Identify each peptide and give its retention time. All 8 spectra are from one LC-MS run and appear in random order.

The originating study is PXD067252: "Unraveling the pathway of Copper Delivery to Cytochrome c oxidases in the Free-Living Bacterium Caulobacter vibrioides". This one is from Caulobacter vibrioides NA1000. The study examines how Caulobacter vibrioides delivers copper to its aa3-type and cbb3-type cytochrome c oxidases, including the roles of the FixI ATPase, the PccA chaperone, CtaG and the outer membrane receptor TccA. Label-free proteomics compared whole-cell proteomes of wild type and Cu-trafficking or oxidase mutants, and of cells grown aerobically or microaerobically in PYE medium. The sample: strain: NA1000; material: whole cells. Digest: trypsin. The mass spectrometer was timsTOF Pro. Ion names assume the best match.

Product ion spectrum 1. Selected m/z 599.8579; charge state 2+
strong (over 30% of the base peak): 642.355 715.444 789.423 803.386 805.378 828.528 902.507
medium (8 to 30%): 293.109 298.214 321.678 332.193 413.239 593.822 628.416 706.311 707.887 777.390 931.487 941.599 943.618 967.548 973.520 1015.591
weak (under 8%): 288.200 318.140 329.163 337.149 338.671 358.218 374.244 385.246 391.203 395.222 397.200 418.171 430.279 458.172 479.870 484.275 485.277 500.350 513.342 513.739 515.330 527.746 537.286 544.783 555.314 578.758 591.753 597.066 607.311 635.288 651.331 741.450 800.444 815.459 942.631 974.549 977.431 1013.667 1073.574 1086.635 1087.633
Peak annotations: 288.200 -> y2, 385.246 -> int ALLS, 484.275 -> b5, 500.350 -> y4, 628.416 -> y5, 715.444 -> y6, 828.528 -> y7, 941.599 -> y8
Peptide call: DAALLSQVLLR
Estimated confidence: secure
Probably mixed in: LALIFPDAIAR [z=2] - 298.214 -> b3, 430.279 -> y4, 642.355 -> y6, 789.423 -> y7, 902.507 -> y8, 1015.591 -> y9
RT: 44.0 min

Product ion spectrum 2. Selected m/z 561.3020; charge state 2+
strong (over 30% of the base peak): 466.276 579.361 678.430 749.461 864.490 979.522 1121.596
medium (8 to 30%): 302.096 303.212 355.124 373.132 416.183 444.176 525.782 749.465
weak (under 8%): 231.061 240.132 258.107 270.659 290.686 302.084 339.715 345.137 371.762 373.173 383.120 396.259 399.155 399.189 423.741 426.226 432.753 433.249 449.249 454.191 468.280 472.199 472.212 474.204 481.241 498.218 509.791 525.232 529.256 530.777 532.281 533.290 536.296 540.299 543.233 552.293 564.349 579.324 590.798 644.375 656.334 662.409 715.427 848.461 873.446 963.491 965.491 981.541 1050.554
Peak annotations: 231.061 -> int DD, 258.107 -> b3, 302.096 -> int ADD, 303.212 -> y2, 339.715 -> y5++, 355.124 -> b4-H2O, 373.132 -> b4, 423.741 -> y7-H2O++, 432.753 -> y7++, 444.176 -> b5, 449.249 -> y3-NH3, 466.276 -> y3, 525.232 -> b6-H2O, 525.782 -> y9++, 543.233 -> b6, 552.293 -> precursor-H2O++, 579.361 -> y4, 656.334 -> b7, 678.430 -> y5, 749.465 -> y6, 864.490 -> y7, 979.522 -> y8, 1050.554 -> y9, 1121.596 -> precursor
Peptide call: AADDAVLYKR
Estimated confidence: secure
RT: 20.2 min

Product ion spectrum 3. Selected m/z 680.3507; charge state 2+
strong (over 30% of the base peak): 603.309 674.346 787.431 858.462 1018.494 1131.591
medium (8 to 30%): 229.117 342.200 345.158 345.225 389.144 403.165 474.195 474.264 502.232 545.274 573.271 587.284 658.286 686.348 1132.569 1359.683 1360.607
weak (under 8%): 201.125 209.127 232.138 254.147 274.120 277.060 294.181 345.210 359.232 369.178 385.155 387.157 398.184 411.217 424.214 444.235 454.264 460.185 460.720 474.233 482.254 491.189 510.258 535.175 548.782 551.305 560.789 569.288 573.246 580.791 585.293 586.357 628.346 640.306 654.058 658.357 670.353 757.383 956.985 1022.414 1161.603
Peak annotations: 201.125 -> a2, 229.117 -> b2, 232.138 -> y2, 274.120 -> int LC(+57.02), 342.200 -> b3, 345.158 -> int LC(+57.02)A, 345.225 -> y3, 385.155 -> int ELC(+57.02)-H2O, 403.165 -> int ELC(+57.02), 474.233 -> a4, 474.264 -> y4, 502.232 -> b4, 545.274 -> a5, 573.271 -> b5, 585.293 -> y5-H2O, 603.309 -> y5, 658.357 -> a6, 674.346 -> y6, 686.348 -> b6, 757.383 -> b7, 787.431 -> y7, 858.462 -> y8, 1018.494 -> y9, 1131.591 -> y10, 1359.683 -> precursor
Peptide call: VELC(+57.02)AIAEELGR
Estimated confidence: secure
RT: 40.2 min

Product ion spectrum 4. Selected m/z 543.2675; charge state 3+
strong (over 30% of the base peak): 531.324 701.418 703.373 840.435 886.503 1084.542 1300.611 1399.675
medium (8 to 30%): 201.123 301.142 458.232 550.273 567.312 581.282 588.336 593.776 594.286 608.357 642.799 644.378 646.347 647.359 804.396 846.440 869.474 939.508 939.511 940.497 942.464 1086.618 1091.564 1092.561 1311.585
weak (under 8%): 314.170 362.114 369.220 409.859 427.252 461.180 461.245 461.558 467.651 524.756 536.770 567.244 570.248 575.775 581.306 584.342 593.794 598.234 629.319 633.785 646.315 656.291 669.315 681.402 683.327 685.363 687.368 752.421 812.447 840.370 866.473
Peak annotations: 201.123 -> a2, 362.114 -> int NSC(+57.02), 461.180 -> int VNSC(+57.02), 461.245 -> y9-H2O++, 531.324 -> y5, 550.273 -> y10++, 593.794 -> y11++, 629.319 -> y6-NH3, 646.347 -> y6, 685.363 -> y7-H2O, 703.373 -> y7, 840.435 -> y8, 939.508 -> y9, 1300.611 -> y12, 1399.675 -> y13
Peptide call: DLVNSC(+57.02)VHGDATLAR
Estimated confidence: secure
RT: 27.1 min

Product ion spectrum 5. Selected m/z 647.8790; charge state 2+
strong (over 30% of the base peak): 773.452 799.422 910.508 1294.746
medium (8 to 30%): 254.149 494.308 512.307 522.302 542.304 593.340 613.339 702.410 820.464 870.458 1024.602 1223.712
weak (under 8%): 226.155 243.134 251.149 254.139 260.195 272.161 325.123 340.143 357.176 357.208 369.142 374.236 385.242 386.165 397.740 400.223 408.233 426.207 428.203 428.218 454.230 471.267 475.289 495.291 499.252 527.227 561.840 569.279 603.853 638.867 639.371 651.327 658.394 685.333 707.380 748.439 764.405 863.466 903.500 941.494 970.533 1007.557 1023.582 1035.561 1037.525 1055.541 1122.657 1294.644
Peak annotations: 251.149 -> int LH, 254.149 -> b3-H2O, 260.195 -> y2, 272.161 -> b3, 357.208 -> y3-NH3, 374.236 -> y3, 385.242 -> b4, 475.289 -> y4, 494.308 -> a5, 512.307 -> y10++, 522.302 -> b5, 561.840 -> y11++, 593.340 -> b6, 603.853 -> y12-NH3++, 638.867 -> precursor-H2O++, 639.371 -> precursor-NH3++, 702.410 -> y7, 707.380 -> b8, 773.452 -> y8, 820.464 -> b9, 903.500 -> b10-H2O, 910.508 -> y9, 1007.557 -> a11, 1023.582 -> y10, 1035.561 -> b11, 1122.657 -> y11, 1223.712 -> y12, 1294.746 -> precursor
Peptide call: ATVLHAGGITNLK
Estimated confidence: secure
RT: 28.0 min

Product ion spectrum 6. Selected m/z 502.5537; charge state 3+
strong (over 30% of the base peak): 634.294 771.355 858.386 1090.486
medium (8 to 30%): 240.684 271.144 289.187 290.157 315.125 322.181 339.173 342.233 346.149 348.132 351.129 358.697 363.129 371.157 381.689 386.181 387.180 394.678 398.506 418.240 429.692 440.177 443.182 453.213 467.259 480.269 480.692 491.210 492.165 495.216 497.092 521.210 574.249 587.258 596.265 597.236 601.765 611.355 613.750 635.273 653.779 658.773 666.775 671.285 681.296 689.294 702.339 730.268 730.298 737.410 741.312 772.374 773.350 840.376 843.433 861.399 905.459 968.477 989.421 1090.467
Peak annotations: 315.125 -> b4, 386.181 -> y6++, 429.692 -> y7++, 495.216 -> y8++, 587.258 -> y10-H2O++, 596.265 -> y10++, 634.294 -> y5, 653.779 -> y11++, 689.294 -> y12++, 771.355 -> y6, 840.376 -> y7-H2O, 858.386 -> y7, 989.421 -> y8, 1090.467 -> y9
Peptide call: GAADTTMSHGESWR
Estimated confidence: secure
RT: 20.5 min

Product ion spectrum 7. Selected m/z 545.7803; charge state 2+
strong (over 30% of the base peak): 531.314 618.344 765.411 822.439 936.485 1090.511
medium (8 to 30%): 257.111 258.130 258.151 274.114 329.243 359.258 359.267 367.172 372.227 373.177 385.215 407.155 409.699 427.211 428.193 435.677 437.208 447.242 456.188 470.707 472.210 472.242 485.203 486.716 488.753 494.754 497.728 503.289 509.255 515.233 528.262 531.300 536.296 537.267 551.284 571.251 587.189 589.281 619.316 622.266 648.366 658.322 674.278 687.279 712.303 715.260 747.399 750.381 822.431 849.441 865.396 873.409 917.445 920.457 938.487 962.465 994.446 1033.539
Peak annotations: 359.267 -> y3, 456.188 -> b5-NH3, 531.314 -> y5, 537.267 -> precursor-NH3++, 618.344 -> y6, 715.260 -> b8-NH3, 747.399 -> y7-H2O, 765.411 -> y7, 822.439 -> y8, 936.485 -> y9, 1033.539 -> y10
Peptide call: GPNGFSGDLVK
Estimated confidence: secure
RT: 28.6 min

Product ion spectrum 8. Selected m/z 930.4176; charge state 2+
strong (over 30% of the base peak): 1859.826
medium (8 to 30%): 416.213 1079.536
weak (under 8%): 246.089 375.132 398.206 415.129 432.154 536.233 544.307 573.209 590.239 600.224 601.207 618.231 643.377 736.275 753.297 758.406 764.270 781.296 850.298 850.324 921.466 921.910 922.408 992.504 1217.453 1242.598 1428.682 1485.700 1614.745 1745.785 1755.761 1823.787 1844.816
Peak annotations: 246.089 -> b2, 375.132 -> b3, 398.206 -> y4-H2O, 415.129 -> b4-NH3, 416.213 -> y4, 432.154 -> b4, 544.307 -> y5, 590.239 -> a5, 600.224 -> b5-H2O, 601.207 -> b5-NH3, 618.231 -> b5, 643.377 -> y6, 753.297 -> a6, 758.406 -> y7, 764.270 -> b6-NH3, 781.296 -> b6, 850.324 -> b7-H2O, 921.466 -> y8, 921.910 -> precursor-NH3++, 922.408 -> precursor-NH3++ 13C, 992.504 -> y9, 1079.536 -> y10, 1217.453 -> b10, 1242.598 -> y11, 1428.682 -> y12, 1485.700 -> y13, 1614.745 -> y14, 1745.785 -> y15, 1859.826 -> precursor
Peptide call: NMEGWYSAYDVKPGDK
Estimated confidence: secure
RT: 33.2 min